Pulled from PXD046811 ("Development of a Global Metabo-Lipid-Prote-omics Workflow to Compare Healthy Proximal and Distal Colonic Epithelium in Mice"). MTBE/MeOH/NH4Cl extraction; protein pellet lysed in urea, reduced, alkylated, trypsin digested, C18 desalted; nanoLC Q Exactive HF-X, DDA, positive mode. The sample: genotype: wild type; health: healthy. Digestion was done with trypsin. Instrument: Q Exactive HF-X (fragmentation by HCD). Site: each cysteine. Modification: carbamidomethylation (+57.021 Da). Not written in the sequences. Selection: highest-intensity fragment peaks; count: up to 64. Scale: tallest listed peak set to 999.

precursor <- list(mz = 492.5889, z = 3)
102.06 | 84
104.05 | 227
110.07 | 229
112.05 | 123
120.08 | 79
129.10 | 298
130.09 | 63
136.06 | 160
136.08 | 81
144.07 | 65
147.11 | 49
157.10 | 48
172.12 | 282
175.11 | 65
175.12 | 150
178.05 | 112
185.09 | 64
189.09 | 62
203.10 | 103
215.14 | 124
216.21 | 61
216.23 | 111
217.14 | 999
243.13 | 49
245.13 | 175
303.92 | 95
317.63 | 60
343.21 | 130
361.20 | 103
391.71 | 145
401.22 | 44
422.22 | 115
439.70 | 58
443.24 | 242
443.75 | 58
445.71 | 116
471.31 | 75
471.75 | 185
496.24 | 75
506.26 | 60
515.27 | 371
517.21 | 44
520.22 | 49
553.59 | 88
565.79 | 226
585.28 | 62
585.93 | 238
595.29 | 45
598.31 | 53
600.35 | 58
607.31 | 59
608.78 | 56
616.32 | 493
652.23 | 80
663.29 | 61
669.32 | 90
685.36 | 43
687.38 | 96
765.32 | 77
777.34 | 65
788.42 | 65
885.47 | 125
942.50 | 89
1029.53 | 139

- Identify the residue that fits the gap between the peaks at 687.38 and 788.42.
  Observed difference: 101.04. Matching residue: threonine (T). Residue mass: 101.05.

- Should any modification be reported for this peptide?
  The answer is no.

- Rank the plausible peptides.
  MITTSGPTSEKPAR, 0.99

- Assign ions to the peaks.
  y1 = 175.12; y3 = 343.21; y4 = 471.31; y5 = 600.35; y6 = 687.38; y7 = 788.42; y8 = 885.47; y8²⁺ = 443.24; y9 = 942.50; y9²⁺ = 471.75; y10 = 1029.53; y10²⁺ = 515.27; y11²⁺ = 565.79; y12²⁺ = 616.32; b2 = 245.13; y10-H2O²⁺ = 506.26; y12-H2O²⁺ = 607.31; a2 = 217.14; int. TT-CO = 175.11; int. TT-H2O = 185.09; int. TS = 189.09; int. TT = 203.10; int. IT = 215.14; E immonium = 102.06; M immonium = 104.05

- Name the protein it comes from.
  Mitogen-activated protein kinase kinase kinase 7 (Map3k7, Q62073), residues 437 to 450.

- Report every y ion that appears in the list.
  y1, y3, y4, y5, y6, y7, y8, y9, y10, y11 and y12.